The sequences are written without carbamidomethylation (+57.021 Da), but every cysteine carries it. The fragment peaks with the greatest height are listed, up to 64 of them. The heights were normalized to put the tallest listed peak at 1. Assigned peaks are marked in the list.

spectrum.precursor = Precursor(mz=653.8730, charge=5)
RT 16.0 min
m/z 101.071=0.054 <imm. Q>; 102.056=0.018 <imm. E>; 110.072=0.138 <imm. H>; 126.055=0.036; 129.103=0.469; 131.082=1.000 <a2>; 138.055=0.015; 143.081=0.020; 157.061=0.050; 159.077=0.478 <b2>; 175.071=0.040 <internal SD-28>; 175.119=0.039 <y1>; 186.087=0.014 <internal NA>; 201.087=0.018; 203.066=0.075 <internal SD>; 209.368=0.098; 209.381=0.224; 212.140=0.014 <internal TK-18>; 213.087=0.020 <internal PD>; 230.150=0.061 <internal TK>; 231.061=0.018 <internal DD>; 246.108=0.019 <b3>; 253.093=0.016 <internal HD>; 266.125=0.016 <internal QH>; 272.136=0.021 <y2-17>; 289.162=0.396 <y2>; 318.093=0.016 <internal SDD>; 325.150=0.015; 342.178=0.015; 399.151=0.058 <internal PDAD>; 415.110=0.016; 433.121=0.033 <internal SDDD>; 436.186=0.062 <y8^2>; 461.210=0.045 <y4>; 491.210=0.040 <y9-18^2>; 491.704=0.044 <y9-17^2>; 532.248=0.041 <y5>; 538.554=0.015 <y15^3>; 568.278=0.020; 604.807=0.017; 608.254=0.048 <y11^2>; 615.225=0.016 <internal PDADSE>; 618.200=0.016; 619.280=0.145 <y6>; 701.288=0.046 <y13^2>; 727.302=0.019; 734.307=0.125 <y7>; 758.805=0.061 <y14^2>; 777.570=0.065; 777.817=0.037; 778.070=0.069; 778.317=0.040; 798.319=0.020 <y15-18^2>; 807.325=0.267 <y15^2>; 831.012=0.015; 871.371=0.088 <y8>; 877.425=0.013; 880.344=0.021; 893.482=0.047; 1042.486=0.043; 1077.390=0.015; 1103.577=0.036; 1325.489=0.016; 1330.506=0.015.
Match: SASDDDNASKDETSTKPDADSEQHDSAGDNR (0.90)
Modifications: none
Chemical formula: C124H193N41O63
Cleavages seen: 13 of 30
Measured neutral mass: 3264.329 Da
Order not fixed by the main ion series: S1-A2, D4-K16, A19-D20, S21-Q23, G28-D29

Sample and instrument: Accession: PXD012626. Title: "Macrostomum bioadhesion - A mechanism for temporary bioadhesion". Organism: Macrostomum lignano. Conditions of this sample: strain: DV1; material: tail tissue; extract: deglycosylated. The digestion used trypsin. Spectra were acquired by HCD fragmentation; the instrument was Q Exactive.